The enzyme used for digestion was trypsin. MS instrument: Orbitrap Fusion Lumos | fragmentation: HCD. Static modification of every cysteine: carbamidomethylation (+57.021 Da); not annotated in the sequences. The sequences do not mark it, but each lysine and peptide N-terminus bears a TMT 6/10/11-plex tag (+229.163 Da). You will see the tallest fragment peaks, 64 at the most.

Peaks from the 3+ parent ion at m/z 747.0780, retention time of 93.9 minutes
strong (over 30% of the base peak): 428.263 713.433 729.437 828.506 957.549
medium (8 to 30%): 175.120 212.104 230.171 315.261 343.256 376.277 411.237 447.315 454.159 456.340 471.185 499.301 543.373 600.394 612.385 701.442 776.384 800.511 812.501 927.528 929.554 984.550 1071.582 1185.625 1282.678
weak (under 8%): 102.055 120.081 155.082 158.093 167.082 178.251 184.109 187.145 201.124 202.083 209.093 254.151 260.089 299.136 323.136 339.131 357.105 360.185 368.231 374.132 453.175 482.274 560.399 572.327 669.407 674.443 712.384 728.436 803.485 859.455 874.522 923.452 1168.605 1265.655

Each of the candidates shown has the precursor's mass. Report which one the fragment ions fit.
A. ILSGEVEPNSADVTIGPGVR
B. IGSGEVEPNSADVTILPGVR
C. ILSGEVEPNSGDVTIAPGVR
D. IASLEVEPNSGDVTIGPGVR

It's C: ILSGEVEPNSGDVTIAPGVR.

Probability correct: 99%
Annotated peaks: y1 = 175.120, y4 = 428.263, y5 = 499.301, y6 = 612.385, y7 = 713.433, y8 = 812.501, y9 = 927.528, y10 = 984.550, y11 = 1071.582, y12 = 1185.625, y13 = 1282.678, b1 = 343.256, b2 = 456.340, b3 = 543.373, b4 = 600.394, b5 = 729.437, b6 = 828.506, b7 = 957.549, y1-NH3 = 158.093, y4-NH3 = 411.237, y5-NH3 = 482.274, y12-NH3 = 1168.605, y13-NH3 = 1265.655, a1 = 315.261, a5 = 701.442, a6 = 800.511, a7 = 929.554, internal PG = 155.082, internal PN-CO = 184.109, internal LS = 201.124, internal NS = 202.083, internal PN = 212.104, internal PGV = 254.151, internal SGD = 260.089, internal PNS = 299.136, internal NSGD = 374.132, internal PNSGD = 471.185, imm(E) = 102.055, tag ion = 230.171
Another precursor seems to contribute: AGVDM[Oxidation]GFSQEVAENLAK/3 at m/z 747.40, with y1 = 376.277, y2 = 447.315, y3 = 560.399, b4 = 572.327, y4 = 674.443, b6 = 776.384, y5 = 803.485, y6 = 874.522, b7 = 923.452